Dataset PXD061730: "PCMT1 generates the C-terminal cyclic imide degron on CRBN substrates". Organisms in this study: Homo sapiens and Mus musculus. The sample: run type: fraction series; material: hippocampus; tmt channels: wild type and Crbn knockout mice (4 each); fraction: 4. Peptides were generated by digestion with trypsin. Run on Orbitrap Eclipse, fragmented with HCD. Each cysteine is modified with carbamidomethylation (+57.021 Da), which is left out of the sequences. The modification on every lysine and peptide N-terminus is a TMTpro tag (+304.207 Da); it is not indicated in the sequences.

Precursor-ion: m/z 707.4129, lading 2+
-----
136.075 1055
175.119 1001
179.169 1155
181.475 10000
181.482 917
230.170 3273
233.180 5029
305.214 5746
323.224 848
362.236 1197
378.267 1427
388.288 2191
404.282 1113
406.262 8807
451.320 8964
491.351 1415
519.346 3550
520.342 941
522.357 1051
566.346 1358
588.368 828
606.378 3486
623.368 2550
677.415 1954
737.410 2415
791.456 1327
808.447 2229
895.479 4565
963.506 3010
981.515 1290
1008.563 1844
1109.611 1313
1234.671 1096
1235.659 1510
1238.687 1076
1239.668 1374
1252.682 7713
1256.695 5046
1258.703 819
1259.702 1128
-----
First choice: TISANGDK
ID confidence: 99%
Calculated mass: 1412.8120 Da
Precursor mass error: -0.6 ppm
Intensity explained: 52%
Cleavages seen: 7 of 7
Stretches of unproven order: none
Peak identities:
-----
136.075 1055 (unassigned)
175.119 1001 (unassigned)
179.169 1155 (unassigned)
181.475 10000 (unassigned)
181.482 917 (unassigned)
230.170 3273 (unassigned)
233.180 5029 (unassigned)
305.214 5746 (intact tag)
323.224 848 (unassigned)
362.236 1197 (unassigned)
378.267 1427 (a1)
388.288 2191 (unassigned)
404.282 1113 (unassigned)
406.262 8807 (b1)
451.320 8964 (y1)
491.351 1415 (a2)
519.346 3550 (b2)
520.342 941 (unassigned)
522.357 1051 (unassigned)
566.346 1358 (y2)
588.368 828 (b3-H2O)
606.378 3486 (b3)
623.368 2550 (y3)
677.415 1954 (b4)
737.410 2415 (y4)
791.456 1327 (b5)
808.447 2229 (y5)
895.479 4565 (y6)
963.506 3010 (b7)
981.515 1290 (unassigned)
1008.563 1844 (y7)
1109.611 1313 (unassigned)
1234.671 1096 (unassigned)
1235.659 1510 (unassigned)
1238.687 1076 (unassigned)
1239.668 1374 (unassigned)
1252.682 7713 (unassigned)
1256.695 5046 (unassigned)
1258.703 819 (unassigned)
1259.702 1128 (unassigned)
-----